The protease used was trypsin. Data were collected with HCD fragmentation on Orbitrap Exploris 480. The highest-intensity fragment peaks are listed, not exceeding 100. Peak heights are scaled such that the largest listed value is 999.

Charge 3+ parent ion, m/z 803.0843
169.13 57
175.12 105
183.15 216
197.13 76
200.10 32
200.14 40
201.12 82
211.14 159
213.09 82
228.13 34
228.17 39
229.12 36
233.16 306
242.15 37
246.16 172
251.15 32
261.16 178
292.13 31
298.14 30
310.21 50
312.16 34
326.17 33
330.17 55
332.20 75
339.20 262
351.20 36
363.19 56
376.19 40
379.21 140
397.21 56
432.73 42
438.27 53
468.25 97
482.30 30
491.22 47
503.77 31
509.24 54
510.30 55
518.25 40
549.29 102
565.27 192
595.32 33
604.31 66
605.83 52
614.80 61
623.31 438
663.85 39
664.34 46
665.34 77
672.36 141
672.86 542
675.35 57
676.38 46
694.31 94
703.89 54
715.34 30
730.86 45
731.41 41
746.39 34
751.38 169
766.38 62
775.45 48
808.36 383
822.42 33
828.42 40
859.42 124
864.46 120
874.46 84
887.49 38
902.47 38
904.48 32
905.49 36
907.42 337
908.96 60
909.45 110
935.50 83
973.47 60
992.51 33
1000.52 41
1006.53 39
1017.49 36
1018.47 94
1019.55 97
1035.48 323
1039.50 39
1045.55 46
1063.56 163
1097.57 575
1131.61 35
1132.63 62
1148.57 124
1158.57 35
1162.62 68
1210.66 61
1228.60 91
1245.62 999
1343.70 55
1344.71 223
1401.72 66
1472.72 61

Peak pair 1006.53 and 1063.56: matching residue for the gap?
Peak-to-peak difference 57.03; matches glycine (G), residue mass 57.02.

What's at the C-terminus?
Arginine, R.

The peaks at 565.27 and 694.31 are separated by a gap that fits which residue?
The peaks are 129.04 apart, matching glutamate (E) with residue mass 129.04.

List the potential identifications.
FLAAGYQIAAGVPLQVNEGEGFR
Confidence: 99%

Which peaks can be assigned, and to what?
1245.62: y11
672.86: y12^2
623.31: b6
808.36: y7
907.42: y8
1035.48: y9
233.16: a2
339.20: int(PLQ)
183.15: int(PL-CO)
565.27: y5
261.16: b2
751.38: b7
1063.56: b11
211.14: int(PL)
379.21: y3
1148.57: y10
864.46: b8
175.12: y1
1018.47: y9-NH3
694.31: y6
1228.60: y11-NH3
935.50: b9
197.13: int(VP)
332.20: b3
1162.62: b12
1401.72: y13
614.80: y11-NH3^2
169.13: int(VP-CO)
509.24: y9-H2O^2
438.27: int(VPLQ)
310.21: int(VPL)
491.22: y4-NH3
664.34: y12-NH3^2
1045.55: b11-H2O
200.14: int(QV-CO)
518.25: y9^2
663.85: y12-H2O^2
1006.53: b10
242.15: int(QI)
228.13: int(QV)
595.32: a6
200.10: int(AAG)
292.13: int(YQ)

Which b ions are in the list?
b2, b3, b6, b7, b8, b9, b10, b11 and b12.

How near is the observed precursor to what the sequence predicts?
A theoretical m/z of 803.0850 puts the error at -0.9 ppm.

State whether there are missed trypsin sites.
The peptide contains none.

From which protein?
Aminotransferase, class V (Pden_1395, A1B1V2), residues 323 to 345.